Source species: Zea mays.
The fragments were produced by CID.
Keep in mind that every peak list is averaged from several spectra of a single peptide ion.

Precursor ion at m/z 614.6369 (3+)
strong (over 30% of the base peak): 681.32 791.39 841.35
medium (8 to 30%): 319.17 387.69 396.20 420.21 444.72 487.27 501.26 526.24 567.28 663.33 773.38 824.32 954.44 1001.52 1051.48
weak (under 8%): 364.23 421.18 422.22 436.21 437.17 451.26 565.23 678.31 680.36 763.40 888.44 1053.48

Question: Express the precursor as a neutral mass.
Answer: It is 1840.889 Da, since (m/z − 1.00728) × 3 gives that value.

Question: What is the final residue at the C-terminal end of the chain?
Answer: Arginine, i.e. R.

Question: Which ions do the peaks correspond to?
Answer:
319.17 → y3 +GSR
420.21 → y4 +T
567.28 → y5 +F
681.32 → y6 +N
841.35 → y7 +C[+57.0215]
421.18 → y7^2
954.44 → y8 +I
1051.48 → y9 +P
526.24 → y9^2
364.23 → b3 +LLH
451.26 → b4 +S
663.33 → b6 +PD
791.39 → b7 +Q
396.20 → b7^2
888.44 → b8 +P
444.72 → b8^2
1001.52 → b9 +I
501.26 → b9^2
824.32 → y7-NH3
773.38 → b7-H2O
387.69 → b7-NH3^2
436.21 → b8-NH3^2
763.40 → a7
437.17 → internal-HSPD

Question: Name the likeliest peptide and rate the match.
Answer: LLHSPDQPIC[+57.0215]NFTGSR [almost certain]

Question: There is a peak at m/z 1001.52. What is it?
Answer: The identity of the m/z 1001.52 peak is b9: the first 9 residues (LLHSPDQPI), charge 1+.

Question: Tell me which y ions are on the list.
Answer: y3, y4, y5, y6, y7, y8 and y9.